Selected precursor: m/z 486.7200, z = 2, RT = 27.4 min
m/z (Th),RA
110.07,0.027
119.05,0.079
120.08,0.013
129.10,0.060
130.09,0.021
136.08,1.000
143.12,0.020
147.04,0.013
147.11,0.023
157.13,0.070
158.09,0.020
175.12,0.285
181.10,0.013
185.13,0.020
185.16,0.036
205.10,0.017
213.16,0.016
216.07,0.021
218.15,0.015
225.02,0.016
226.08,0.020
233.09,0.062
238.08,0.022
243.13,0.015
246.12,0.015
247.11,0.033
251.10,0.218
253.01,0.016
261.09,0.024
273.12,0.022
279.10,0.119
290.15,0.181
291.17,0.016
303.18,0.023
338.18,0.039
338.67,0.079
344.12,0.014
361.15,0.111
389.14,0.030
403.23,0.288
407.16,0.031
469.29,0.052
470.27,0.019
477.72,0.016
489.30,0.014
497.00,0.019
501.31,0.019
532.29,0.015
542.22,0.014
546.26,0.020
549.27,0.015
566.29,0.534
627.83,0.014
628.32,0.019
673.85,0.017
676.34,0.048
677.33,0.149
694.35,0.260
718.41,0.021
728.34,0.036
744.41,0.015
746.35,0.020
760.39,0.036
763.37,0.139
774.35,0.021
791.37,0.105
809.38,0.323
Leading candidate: YDQYIDR (prob. 90%)
Mods: none | Calculated mass: 971.4349 Da | Share of listed intensity explained: 73% | Cleavages seen: 6 of 6 | Observed mass: 971.425 Da | Residues the ladder does not order: none
Fragment annotation: 175.12 = y1, 290.15 = y2, 403.23 = y3, 566.29 = y4, 694.35 = y5, 809.38 = y6, 279.10 = b2, 407.16 = b3, 158.09 = y1-NH3, 273.12 = y2-NH3, 549.27 = y4-NH3, 676.34 = y5-H2O, 677.33 = y5-NH3, 338.67 = y5-H2O++, 791.37 = y6-H2O, 261.09 = b2-H2O, 389.14 = b3-H2O, 251.10 = a2, 477.72 = precursor-H2O++, 136.08 = Y immonium

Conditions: This one is from Homo sapiens. Dissociation method: HCD.